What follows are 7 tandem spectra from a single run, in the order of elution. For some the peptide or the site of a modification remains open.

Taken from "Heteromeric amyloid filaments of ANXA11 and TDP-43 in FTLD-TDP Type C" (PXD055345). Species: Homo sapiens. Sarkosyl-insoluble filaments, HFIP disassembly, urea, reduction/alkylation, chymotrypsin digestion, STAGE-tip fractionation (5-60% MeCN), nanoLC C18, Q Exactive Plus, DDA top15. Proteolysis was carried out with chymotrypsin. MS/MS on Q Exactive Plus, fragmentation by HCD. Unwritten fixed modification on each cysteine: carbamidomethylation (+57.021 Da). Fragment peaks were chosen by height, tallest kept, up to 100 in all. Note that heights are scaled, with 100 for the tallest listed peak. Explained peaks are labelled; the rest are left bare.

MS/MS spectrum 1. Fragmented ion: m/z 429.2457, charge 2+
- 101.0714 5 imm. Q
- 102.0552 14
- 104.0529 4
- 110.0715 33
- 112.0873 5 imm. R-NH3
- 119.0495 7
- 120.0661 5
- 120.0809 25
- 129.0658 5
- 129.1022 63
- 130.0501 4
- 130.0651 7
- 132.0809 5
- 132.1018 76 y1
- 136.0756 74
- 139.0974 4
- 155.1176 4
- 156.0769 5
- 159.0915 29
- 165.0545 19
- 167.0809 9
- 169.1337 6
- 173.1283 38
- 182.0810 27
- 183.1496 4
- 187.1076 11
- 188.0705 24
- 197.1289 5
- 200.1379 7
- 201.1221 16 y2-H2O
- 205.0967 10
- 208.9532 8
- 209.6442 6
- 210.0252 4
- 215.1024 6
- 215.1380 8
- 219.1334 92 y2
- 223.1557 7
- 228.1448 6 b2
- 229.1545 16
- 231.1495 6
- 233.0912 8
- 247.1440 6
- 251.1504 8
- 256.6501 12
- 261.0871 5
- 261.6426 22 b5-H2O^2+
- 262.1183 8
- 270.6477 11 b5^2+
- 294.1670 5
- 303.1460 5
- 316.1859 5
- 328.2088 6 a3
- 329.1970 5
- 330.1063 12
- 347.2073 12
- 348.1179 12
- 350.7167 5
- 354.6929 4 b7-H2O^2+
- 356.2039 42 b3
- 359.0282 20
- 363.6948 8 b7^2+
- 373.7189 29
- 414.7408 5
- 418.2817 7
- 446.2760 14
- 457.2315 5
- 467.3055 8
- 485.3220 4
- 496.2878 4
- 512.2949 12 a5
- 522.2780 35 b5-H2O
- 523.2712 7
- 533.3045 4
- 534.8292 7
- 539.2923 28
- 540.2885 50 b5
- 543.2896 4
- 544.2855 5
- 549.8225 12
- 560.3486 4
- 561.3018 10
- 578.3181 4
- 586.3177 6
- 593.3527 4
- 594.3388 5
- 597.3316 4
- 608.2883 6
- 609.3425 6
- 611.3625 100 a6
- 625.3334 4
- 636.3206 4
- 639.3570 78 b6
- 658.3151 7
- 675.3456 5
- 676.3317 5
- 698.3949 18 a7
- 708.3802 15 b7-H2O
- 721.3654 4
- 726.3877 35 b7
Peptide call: RAQPSVSL (80%) or something else (20%)
Probably mixed in: KAFVDNY [z=2] - y1 (182.0810); b2 (200.1379); b3 (347.2073); b4 (446.2760); b5 (561.3018); b6 (675.3456)

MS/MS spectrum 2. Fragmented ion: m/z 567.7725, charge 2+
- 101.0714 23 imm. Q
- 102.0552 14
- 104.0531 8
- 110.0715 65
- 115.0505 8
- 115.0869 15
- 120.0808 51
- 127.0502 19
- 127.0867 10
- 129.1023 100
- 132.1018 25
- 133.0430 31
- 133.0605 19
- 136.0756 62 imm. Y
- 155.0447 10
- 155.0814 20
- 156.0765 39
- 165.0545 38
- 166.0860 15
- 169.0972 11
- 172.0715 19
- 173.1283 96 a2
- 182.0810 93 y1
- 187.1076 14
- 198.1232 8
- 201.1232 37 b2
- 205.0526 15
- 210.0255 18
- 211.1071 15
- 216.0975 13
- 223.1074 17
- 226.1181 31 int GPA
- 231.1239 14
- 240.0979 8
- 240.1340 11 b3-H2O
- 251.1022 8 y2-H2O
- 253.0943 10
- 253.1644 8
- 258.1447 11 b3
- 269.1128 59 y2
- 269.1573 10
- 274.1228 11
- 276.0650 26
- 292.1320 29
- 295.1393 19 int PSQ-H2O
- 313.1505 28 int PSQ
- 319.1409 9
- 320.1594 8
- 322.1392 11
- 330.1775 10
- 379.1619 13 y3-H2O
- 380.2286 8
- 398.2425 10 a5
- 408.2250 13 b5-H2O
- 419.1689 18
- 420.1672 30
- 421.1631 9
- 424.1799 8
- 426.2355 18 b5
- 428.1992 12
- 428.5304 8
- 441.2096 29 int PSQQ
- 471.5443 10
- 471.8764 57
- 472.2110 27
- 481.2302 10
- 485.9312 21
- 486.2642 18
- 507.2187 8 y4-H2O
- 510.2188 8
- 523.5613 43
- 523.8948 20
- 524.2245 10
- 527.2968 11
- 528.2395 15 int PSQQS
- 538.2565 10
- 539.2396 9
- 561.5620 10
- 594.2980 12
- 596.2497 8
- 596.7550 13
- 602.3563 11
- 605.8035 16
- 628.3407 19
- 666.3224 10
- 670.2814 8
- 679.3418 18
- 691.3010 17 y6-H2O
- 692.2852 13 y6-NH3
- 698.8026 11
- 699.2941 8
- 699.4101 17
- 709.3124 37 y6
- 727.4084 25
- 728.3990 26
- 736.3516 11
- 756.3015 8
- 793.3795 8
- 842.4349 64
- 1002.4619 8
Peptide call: SIGPAPSQQSY (95%)
Modifications: none; Precursor mass error: -4.3 ppm

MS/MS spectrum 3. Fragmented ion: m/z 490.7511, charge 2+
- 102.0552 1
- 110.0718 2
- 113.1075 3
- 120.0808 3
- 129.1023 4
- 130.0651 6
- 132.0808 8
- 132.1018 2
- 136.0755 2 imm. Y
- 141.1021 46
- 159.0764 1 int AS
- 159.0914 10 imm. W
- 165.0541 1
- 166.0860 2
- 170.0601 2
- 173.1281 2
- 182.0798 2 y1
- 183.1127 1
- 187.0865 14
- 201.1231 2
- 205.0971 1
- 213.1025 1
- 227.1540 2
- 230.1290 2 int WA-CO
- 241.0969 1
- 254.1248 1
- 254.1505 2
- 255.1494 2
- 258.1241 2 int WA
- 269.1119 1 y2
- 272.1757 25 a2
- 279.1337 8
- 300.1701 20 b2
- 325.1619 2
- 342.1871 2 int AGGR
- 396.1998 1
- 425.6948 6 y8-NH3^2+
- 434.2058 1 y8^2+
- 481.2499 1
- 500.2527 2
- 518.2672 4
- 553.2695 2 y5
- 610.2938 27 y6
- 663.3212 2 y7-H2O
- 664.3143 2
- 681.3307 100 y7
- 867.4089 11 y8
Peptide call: LWAGGRASY (98%)
Modifications: none; Precursor mass error: +0.1 ppm

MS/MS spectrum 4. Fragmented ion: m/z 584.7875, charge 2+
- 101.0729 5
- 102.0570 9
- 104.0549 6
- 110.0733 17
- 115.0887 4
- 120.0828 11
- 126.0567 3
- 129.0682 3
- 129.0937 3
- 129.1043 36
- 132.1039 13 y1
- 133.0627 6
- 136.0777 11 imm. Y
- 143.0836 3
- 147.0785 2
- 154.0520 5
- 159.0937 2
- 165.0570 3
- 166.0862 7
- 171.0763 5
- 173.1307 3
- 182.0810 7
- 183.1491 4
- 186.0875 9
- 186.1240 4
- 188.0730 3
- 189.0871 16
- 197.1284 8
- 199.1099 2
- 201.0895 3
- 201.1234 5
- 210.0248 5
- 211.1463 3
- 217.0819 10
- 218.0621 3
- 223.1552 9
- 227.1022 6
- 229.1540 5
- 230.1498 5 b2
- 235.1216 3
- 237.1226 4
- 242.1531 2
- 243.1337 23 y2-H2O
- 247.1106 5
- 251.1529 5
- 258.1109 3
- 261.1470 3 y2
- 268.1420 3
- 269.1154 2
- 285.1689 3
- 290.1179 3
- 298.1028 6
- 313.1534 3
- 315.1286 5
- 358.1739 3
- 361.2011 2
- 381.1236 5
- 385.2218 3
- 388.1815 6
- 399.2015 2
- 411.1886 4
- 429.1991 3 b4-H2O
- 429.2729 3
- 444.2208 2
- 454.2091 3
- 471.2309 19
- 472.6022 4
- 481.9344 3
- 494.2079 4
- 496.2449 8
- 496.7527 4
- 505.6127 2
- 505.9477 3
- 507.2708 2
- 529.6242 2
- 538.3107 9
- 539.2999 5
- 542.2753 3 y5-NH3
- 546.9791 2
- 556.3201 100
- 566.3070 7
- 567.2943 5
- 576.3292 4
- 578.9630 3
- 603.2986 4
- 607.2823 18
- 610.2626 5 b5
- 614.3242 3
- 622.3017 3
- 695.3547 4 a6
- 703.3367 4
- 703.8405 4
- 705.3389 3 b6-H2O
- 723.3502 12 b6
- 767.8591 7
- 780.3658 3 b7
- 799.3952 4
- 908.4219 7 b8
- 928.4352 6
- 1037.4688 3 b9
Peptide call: TKGCYIGQEL (90%)
Modifications: only the fixed ones; Precursor mass error: +0.9 ppm

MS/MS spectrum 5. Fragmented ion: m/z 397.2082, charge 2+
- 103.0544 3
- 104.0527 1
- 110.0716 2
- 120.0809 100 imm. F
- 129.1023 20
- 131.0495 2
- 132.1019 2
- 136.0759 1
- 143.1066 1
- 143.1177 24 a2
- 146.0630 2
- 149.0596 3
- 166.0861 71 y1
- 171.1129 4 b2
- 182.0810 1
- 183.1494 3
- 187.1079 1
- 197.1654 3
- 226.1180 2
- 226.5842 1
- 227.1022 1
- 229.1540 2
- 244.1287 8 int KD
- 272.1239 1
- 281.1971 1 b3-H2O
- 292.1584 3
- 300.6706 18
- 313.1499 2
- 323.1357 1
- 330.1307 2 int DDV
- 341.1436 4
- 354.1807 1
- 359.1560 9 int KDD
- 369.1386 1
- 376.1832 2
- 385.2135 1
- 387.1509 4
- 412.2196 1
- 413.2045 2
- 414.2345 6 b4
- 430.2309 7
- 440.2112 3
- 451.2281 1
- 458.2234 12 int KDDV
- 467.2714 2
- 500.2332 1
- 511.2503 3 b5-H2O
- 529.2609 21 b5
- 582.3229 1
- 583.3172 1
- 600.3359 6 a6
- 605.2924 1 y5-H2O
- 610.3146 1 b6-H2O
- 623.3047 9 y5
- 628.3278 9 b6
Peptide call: GIKDDVF (60%) or something else (40%)

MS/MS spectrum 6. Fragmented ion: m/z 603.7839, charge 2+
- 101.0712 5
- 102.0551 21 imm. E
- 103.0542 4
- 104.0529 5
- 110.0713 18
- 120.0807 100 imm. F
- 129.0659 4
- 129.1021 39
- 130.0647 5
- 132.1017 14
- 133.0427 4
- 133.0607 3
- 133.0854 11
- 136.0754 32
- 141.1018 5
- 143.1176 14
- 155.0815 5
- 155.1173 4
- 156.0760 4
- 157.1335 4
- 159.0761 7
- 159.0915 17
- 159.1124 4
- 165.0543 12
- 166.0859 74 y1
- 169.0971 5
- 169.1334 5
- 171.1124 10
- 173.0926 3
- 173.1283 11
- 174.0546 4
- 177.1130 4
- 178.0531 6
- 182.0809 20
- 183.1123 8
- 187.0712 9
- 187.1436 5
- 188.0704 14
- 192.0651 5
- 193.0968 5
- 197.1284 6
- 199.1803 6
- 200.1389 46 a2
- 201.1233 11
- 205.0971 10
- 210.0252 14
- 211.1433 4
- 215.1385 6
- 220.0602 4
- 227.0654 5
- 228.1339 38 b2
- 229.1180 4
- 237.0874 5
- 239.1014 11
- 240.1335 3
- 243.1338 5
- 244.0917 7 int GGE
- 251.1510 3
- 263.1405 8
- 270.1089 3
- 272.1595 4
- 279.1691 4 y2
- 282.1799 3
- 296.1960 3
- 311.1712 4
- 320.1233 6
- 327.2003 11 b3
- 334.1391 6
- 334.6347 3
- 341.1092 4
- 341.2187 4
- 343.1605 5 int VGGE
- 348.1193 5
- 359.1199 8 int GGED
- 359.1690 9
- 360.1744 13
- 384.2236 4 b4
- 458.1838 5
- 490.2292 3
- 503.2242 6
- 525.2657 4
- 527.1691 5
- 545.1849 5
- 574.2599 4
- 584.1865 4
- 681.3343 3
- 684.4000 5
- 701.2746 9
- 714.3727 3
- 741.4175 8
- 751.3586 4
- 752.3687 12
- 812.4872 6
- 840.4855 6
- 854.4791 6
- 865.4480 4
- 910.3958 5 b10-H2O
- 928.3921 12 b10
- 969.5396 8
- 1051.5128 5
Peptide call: NIVGGEDGEGIF (65%) or something else (35%)

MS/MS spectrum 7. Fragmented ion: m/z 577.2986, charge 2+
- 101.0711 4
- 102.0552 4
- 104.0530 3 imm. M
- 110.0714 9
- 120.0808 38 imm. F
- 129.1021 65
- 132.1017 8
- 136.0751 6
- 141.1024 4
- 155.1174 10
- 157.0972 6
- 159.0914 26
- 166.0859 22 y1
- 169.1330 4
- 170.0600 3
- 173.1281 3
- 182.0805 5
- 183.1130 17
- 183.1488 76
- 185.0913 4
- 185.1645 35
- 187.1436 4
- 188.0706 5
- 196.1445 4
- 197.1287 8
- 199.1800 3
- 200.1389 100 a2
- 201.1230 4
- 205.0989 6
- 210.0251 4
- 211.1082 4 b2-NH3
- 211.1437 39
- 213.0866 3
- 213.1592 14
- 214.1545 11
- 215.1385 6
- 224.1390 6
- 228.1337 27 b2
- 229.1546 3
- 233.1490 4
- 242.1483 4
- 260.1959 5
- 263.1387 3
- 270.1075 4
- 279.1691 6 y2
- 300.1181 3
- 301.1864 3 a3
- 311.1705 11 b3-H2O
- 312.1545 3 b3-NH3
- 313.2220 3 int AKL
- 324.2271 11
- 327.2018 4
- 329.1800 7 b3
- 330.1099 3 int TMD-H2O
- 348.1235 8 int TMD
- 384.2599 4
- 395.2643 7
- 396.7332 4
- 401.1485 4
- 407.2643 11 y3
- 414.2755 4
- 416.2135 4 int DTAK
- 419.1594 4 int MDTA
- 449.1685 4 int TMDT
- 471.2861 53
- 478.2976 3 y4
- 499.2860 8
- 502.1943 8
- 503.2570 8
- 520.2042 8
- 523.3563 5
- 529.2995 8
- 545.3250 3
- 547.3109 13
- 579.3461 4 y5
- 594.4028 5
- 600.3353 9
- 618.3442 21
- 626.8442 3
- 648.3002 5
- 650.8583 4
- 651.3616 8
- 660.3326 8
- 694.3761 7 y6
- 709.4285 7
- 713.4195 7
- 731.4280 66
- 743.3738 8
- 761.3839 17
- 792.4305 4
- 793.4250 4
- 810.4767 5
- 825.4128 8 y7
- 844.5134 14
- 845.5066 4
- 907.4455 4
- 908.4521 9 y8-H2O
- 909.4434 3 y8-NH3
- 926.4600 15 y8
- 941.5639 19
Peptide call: NLTMDTAKLF (99%)
Modifications: none; Precursor mass error: -1.9 ppm